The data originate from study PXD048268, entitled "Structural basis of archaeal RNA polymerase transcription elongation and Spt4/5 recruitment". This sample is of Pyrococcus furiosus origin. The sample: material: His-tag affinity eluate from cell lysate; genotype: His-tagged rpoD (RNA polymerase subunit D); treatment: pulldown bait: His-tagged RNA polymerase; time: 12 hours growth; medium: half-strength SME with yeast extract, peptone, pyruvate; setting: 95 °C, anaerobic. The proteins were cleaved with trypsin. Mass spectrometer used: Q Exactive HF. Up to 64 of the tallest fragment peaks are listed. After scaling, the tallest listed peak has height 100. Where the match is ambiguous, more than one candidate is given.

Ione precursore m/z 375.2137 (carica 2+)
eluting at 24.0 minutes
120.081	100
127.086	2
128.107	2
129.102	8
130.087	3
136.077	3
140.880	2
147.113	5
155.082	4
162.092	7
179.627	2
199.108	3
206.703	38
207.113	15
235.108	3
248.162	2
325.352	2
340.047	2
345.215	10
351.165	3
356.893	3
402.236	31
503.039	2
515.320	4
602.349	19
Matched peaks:
imm(F)	120.081
int GP-CO	127.086
y1-H2O	129.102
y1-NH3	130.087
y1	147.113
int GP	155.082
int PT	199.108
a2	207.113
b2	235.108
y2	248.162
y3	345.215
y4	402.236
y5	515.320
y6	602.349
Top hit: FSIGPTK 0.99
Modifications: none
Formula: C35H56N8O10
Precursor mass error: +1.2 ppm
Matched intensity: 76%
Backbone bonds with an ion: 6 of 6
Neutral mass: 748.413 Da
Stretches of unproven order: none